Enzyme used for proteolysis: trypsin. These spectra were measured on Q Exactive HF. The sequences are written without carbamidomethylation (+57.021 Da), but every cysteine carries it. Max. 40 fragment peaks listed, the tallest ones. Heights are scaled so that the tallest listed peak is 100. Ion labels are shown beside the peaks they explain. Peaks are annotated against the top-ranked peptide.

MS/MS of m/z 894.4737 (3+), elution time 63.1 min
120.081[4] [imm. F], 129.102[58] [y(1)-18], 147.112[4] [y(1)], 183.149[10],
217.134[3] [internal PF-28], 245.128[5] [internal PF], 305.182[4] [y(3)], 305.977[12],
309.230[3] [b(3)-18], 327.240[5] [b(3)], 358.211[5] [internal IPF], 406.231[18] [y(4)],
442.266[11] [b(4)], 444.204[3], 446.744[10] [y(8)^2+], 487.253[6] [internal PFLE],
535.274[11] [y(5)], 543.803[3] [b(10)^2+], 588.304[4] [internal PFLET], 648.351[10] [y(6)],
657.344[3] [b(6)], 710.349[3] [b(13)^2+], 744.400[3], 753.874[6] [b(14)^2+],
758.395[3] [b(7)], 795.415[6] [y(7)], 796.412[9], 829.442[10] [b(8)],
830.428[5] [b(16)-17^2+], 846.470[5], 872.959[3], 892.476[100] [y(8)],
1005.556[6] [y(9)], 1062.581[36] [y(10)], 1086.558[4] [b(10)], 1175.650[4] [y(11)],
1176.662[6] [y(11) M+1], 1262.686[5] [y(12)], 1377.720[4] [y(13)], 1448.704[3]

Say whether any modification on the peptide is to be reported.
No, there is none to report.

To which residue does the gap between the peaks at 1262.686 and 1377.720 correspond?
Subtraction gives 115.034, which matches the residue mass of aspartate (D) (115.027).

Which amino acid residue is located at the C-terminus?
That is lysine (K).

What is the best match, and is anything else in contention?
KVVDNTTAKEFADSLGIPFLETSAK (very high, 99%)

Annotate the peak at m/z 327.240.
The peak at m/z 327.240 is assigned to b(3), which represents the first 3 residues (KVV), charge 1+.